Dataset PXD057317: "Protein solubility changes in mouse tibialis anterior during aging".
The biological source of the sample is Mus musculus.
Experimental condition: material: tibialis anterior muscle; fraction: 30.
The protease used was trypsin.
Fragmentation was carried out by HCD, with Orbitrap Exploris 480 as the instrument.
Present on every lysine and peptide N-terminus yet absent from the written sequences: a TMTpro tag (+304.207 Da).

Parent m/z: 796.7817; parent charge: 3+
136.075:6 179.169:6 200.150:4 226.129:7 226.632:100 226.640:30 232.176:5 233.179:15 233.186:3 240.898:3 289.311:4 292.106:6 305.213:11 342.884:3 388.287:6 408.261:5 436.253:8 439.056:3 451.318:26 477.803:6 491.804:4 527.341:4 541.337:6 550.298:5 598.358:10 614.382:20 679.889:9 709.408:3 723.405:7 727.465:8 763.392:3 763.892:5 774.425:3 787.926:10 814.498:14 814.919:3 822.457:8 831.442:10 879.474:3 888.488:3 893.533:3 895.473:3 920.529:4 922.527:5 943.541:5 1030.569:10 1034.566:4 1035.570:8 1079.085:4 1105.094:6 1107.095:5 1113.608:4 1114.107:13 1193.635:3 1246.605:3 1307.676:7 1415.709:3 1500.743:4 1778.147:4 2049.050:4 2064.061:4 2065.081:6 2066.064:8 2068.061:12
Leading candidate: MNKVNYSESLYK (very high)
Mods: only the fixed ones
Elemental formula: C89[13C]21H177N19[15N]6O30S
Cleavages seen: 11 of 11
From protein: Nebulin (Neb, A0A571BF58)
Observed mass: 2387.323 Da
Peak annotations: 136.075 (imm(Y)), 305.213 (intact tag), 408.261 (a_1), 436.253 (b_1), 451.318 (y_1), 491.804 (b_3²⁺), 541.337 (b_4²⁺), 550.298 (b_2), 598.358 (b_5²⁺), 614.382 (y_2), 679.889 (b_6²⁺), 723.405 (b_7²⁺), 727.465 (y_3), 787.926 (b_8²⁺), 814.498 (y_4), 831.442 (b_9²⁺), 879.474 (b_10-NH3²⁺), 943.541 (y_5), 1030.569 (y_6), 1193.635 (y_7), 1307.676 (y_8)